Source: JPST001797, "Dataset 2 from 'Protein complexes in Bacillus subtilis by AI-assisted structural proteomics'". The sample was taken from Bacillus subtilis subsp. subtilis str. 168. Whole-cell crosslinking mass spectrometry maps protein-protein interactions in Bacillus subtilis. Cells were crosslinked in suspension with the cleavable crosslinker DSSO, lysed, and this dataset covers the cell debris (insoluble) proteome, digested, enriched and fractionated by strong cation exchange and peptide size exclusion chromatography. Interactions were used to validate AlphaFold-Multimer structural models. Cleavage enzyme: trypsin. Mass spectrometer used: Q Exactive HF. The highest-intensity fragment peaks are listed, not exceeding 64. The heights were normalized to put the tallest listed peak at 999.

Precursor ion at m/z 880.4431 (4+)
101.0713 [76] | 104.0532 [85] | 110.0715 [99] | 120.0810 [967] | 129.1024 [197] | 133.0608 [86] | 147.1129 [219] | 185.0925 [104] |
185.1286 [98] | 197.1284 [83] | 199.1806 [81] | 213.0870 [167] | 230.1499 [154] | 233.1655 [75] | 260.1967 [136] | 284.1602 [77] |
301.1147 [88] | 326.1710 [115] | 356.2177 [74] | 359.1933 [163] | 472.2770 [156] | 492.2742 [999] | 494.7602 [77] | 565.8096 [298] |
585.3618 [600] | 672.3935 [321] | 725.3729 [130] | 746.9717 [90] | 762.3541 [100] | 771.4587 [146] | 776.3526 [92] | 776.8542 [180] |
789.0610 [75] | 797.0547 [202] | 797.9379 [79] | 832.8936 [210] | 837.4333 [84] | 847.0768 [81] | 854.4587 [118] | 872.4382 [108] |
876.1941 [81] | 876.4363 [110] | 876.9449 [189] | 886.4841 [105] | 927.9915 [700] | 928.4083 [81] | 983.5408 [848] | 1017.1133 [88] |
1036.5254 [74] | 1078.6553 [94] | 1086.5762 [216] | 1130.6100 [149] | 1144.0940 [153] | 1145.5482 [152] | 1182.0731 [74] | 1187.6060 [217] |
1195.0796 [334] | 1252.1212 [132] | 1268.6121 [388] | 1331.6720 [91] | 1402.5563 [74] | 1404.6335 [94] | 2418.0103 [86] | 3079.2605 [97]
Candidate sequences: {"TKEILDQGMESDGFIFNLGHGVFPDVSPEVLK": "99%"}
Modified residues: none
Explained intensity: 79%
Backbone bonds with an ion: 19 of 31
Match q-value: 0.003
Protein match: Uroporphyrinogen decarboxylase (hemE, P32395)
Measured neutral mass: 3517.743 Da
Order not fixed by the main ion series: T1-K2, D6-M9, N17-V22, S27-V30
Ions assigned: 101.0713: imm(Q), 104.0532: imm(M), 110.0715: imm(H), 120.0810: imm(F), 129.1024: y1-H2O, 147.1129: y1, 185.0925: int SP, 213.0870: int PD, 230.1499: b2, 260.1967: y2, 284.1602: int VSP, 301.1147: int DQG, 326.1710: int PEV, 356.2177: int EIL, 359.1933: b3, 472.2770: b4, 492.2742: y9++, 565.8096: y10++, 585.3618: b5, 672.3935: y6, 771.4587: y7, 776.3526: b14++, 797.0547: b22+++, 832.8936: b15++, 854.4587: y16++, 876.1941: parent-NH3++++, 886.4841: y8, 927.9915: y17++, 983.5408: y9, 1086.5762: y20++, 1130.6100: y10, 1144.0940: y21++, 1145.5482: b10, 1187.6060: y22++, 1195.0796: b22++, 1252.1212: y23++, 1268.6121: b23++, 1404.6335: b13